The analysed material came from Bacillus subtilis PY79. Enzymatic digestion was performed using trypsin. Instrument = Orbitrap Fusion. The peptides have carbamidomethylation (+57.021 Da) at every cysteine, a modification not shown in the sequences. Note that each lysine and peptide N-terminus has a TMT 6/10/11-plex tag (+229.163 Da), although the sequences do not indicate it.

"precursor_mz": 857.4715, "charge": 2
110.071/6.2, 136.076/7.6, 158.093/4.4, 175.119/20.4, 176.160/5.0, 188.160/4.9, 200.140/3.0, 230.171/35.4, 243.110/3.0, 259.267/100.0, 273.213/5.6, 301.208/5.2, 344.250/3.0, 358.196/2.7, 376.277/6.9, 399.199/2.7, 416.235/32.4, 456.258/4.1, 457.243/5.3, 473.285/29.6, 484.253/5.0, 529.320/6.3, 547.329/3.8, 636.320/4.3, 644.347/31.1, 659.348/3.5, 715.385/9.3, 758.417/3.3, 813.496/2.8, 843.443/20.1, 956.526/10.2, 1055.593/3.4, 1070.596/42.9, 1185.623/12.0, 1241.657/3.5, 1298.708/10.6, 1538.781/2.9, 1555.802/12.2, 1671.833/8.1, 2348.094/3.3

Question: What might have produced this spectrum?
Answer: ADLDAQLVADNIAR
Chance of being right: 0.99

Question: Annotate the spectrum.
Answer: 158.093: y1-NH3 | 175.119: y1 | 230.171: intact tag | 273.213: a1 | 301.208: b1 | 416.235: b2 | 456.258: y4-NH3 | 473.285: y4 | 529.320: b3 | 644.347: b4 | 659.348: y6 | 715.385: b5 | 758.417: y7 | 843.443: b6 | 956.526: b7 | 1055.593: b8 | 1070.596: y10 | 1185.623: y11 | 1241.657: b10 | 1298.708: y12

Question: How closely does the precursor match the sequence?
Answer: The m/z should be 857.4703 in theory, so the error is +1.4 ppm.

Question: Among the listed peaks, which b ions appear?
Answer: b1, b2, b3, b4, b5, b6, b7, b8 and b10.

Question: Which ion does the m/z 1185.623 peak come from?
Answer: mz=1185.623; ion=y11; description=the last 11 residues (DAQLVADNIAR), charge 1+

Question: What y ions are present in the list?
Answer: y1, y4, y6, y7, y10, y11 and y12.